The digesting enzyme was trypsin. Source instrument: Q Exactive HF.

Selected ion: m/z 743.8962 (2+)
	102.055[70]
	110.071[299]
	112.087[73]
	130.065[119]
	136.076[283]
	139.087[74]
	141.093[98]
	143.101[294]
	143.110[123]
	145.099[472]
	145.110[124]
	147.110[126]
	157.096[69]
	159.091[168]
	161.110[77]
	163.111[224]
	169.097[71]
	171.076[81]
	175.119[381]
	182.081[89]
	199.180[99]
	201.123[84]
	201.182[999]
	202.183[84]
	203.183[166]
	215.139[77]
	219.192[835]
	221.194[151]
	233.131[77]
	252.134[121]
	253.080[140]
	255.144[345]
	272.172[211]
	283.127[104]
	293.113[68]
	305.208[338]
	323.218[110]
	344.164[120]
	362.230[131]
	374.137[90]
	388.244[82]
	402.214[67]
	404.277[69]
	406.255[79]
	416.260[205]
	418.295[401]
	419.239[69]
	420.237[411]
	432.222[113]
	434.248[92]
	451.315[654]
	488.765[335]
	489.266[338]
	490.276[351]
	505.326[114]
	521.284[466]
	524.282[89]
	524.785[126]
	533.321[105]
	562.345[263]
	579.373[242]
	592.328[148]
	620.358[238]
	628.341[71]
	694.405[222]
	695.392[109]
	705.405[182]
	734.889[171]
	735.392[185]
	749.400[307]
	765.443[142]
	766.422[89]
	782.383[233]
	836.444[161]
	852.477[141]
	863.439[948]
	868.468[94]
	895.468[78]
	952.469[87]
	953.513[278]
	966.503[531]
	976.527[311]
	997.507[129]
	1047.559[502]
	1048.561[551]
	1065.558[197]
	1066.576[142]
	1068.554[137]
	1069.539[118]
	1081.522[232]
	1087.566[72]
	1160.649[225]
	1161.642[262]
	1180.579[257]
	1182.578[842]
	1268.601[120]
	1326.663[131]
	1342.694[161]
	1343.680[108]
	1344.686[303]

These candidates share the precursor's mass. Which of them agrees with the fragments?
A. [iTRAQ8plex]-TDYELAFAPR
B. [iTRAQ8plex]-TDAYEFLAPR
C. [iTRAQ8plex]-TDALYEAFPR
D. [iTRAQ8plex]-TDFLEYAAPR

C, i.e. [iTRAQ8plex]-TDALYEAFPR.

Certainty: high
Marked peaks:
y8: 966.503
b2: 521.284
y1: 175.119
y4: 490.276
y2-17: 255.144
Y immonium: 136.076
y6: 782.383
y9: 1081.522
y2: 272.172
parent-17(2+): 735.392
b4: 705.405
parent-18(2+): 734.889
b3: 592.328
b7: 1068.554
b6: 997.507
b5: 868.468
b1: 406.255
y7: 895.468
R-17 immonium: 112.087
E immonium: 102.055
y3: 419.239
y3-17: 402.214
Likely interfering peptide: [iTRAQ8plex]-LSDENLALITSADQK[iTRAQ8plex]/3 at m/z 742.75, with y1 451.315, b2 505.326, y2 579.373, b3 620.358, y3 694.405, b4 749.400, y4 765.443, y5 852.477, b5 863.439, y6 953.513, b6 976.527, b7 1047.559, b8 1160.649